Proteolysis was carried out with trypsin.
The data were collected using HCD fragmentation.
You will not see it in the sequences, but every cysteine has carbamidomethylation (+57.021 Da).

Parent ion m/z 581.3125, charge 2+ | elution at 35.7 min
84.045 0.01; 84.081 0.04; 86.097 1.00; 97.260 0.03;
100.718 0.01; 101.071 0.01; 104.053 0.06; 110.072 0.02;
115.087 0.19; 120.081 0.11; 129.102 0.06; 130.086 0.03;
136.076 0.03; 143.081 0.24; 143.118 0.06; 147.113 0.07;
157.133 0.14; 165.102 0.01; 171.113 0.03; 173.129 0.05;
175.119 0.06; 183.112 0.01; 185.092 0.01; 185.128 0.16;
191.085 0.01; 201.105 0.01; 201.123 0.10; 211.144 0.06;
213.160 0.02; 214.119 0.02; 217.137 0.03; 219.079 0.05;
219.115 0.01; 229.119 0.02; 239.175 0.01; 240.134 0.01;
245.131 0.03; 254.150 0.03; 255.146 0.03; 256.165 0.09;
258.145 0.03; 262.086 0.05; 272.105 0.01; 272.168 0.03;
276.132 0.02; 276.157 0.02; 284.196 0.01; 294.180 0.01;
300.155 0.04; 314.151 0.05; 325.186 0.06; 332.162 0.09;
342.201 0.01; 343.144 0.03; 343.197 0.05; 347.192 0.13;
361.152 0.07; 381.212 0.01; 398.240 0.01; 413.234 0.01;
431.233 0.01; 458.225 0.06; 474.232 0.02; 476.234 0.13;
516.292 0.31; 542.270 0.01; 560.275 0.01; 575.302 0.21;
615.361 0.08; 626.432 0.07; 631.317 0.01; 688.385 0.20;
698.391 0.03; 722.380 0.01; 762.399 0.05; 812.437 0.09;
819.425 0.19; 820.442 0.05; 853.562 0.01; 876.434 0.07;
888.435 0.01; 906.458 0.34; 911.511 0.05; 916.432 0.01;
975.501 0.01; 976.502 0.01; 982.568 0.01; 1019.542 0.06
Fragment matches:
147.113 y1
276.157 y2
347.192 y3
476.234 y4
575.302 y5
688.385 y6
819.425 y7
906.458 y8
1019.542 y9
143.081 b2
256.165 b3
343.197 b4
474.232 b5
129.102 y1-H2O
130.086 y1-NH3
258.145 y2-H2O
458.225 y4-H2O
325.186 b4-H2O
115.087 a2
157.133 int(AL-CO)
173.129 int(LS-CO)
183.112 int(LS-H2O)
185.128 int(AL)
191.085 int(SM-CO)
201.123 int(LS)
213.160 int(IV)
217.137 int(MI-CO)
219.079 int(SM)
229.119 int(VQ[Deamidated])
245.131 int(MI)
300.155 int(VQ[Deamidated]A)
314.151 int(LSM-H2O)
332.162 int(LSM)
342.201 int(IVQ[Deamidated])
431.233 int(SMIV)
84.045 E-H2O immonium
84.081 K-NH3 immonium
86.097 L/I immonium
104.053 M immonium
Top hit: AALSMIVQ[Deamidated]AEK
Confidence: firm, 99%
Other possibilities: none found
Molecular formula: C50H88N12O17S
Calculated mass: 1160.6111 Da
Precursor mass error: -0.6 ppm
Order not fixed by the main ion series: none